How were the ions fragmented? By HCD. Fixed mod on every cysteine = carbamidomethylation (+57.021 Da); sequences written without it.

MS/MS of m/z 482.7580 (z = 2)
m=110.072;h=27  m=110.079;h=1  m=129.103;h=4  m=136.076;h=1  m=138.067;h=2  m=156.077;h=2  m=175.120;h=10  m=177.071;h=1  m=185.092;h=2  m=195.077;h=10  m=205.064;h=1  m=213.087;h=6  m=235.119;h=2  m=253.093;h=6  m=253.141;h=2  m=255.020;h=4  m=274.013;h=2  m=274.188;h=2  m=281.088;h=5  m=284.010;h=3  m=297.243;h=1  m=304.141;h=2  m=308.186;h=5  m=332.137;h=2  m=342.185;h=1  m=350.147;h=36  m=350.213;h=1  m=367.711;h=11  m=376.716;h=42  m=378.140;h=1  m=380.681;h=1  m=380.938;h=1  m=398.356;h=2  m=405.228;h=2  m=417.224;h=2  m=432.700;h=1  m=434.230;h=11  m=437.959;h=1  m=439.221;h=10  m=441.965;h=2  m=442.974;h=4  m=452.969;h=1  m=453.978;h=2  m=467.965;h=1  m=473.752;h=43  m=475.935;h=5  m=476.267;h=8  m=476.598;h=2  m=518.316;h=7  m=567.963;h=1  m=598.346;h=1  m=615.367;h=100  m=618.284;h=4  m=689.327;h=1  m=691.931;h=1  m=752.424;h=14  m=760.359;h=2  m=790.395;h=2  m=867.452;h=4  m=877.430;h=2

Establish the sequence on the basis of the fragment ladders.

For precursor m/z 482.7580 and charge 2+: neutral mass 963.501 Da.

y series | from C-terminus | start H2O + H+ (19.018):
y1 175.120: +156.102 = R
y2 274.188: +99.068 = V
y3 405.228: +131.040 = M
y4 518.316: +113.088 = L/I
y5 615.367: +97.051 = P
y6 752.424: +137.057 = H
y7 867.452: +115.028 = D
From the last y ion up to MH+: 97.06 = P

Take a proton (1.007) as the start and read the b series from the N-terminus:
b2 213.087: +212.080 = a gap that could be D + P
b3 350.147: +137.060 = H
b? 790.395: +440.248 = residues not identified by this step
From the last b ion up to MH+ less water: 156.10 = R

The peptide matched here is PDHPLMVR; its mass is calculated as 963.496 Da. The mass differences alone cannot distinguish L from I.

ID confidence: near certain
Explained peaks: 110.072 [imm H], 175.120 [y_1], 185.092 [a_2], 195.077 [b_2-H2O], 213.087 [b_2], 235.119 [internal-HP], 253.093 [internal-DH], 274.188 [y_2], 308.186 [y_5^2], 332.137 [b_3-H2O], 342.185 [internal-PLM], 350.147 [b_3], 376.716 [y_6^2], 405.228 [y_3], 434.230 [y_7^2], 473.752 [prec-H2O^2], 518.316 [y_4], 615.367 [y_5], 752.424 [y_6], 790.395 [b_7], 867.452 [y_7]